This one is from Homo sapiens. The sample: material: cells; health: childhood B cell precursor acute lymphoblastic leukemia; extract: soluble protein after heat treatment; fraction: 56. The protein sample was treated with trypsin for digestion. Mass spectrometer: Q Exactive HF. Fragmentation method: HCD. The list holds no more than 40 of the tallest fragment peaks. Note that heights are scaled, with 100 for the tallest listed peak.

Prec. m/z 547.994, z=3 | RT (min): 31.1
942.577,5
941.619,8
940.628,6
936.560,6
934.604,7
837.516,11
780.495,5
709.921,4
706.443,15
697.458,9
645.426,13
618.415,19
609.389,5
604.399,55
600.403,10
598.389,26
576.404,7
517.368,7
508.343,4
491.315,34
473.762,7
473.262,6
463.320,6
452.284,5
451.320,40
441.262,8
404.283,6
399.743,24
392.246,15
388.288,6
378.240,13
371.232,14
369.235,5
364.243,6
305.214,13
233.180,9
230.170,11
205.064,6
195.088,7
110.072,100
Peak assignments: 451.320 is y1; 598.389 is y2; 697.458 is y3; 392.246 is b1; 491.315 is b2; 604.399 is b3; 371.232 is b4++; 399.743 is b5++; 473.262 is b6++; 780.495 is y4-CH4SO; 837.516 is y5-CH4SO; 463.320 is a2; 576.404 is a3; 195.088 is int(HG); 205.064 is int(GM(ox)); 110.072 is imm H; 305.214 is cleaved tag
Top hit: (tmtpro)-SVLHGM(ox)VFK(tmtpro)
ID confidence: near certain
PTMs: a TMTpro tag on the N-terminus, oxidation on M6 and a TMTpro tag on K9
Calculated monoisotopic mass: 1640.9569 Da
Share of listed intensity explained: 67%
Cleavages seen: 8 of 8
Protein: T-complex protein 1 subunit theta (CCT8, P50990)
Position in protein: 216-224
Specificity: one end was not made by the enzyme
Order taken from the database: none